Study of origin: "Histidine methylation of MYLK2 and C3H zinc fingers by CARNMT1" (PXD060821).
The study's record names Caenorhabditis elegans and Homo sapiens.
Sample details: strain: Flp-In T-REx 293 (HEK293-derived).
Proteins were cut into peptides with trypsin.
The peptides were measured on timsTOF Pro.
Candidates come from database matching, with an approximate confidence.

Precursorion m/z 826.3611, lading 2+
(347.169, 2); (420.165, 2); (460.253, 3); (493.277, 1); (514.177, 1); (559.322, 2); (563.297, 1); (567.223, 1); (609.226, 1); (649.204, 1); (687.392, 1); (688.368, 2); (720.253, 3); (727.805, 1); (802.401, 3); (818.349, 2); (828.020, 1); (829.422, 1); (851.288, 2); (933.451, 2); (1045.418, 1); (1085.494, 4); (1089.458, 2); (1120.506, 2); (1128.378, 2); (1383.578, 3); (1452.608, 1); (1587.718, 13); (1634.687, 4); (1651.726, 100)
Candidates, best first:
1. SM(+15.99)QGFPFYDKPM(+31.99)R (prob. 0.30)
Neutral mass: 1650.708 Da
Annotation:
(347.169, 2) "unknown"; (420.165, 2) "unknown"; (460.253, 3) "unknown"; (493.277, 1) "unknown"; (514.177, 1) "unknown"; (559.322, 2) "unknown"; (563.297, 1) "y4"; (567.223, 1) "b5"; (609.226, 1) "unknown"; (649.204, 1) "unknown"; (687.392, 1) "unknown"; (688.368, 2) "unknown"; (720.253, 3) "unknown"; (727.805, 1) "unknown"; (802.401, 3) "unknown"; (818.349, 2) "unknown"; (828.020, 1) "unknown"; (829.422, 1) "unknown"; (851.288, 2) "unknown"; (933.451, 2) "unknown"; (1045.418, 1) "unknown"; (1085.494, 4) "y8"; (1089.458, 2) "unknown"; (1120.506, 2) "unknown"; (1128.378, 2) "unknown"; (1383.578, 3) "unknown"; (1452.608, 1) "unknown"; (1587.718, 13) "unknown"; (1634.687, 4) "unknown"; (1651.726, 100) "precursor"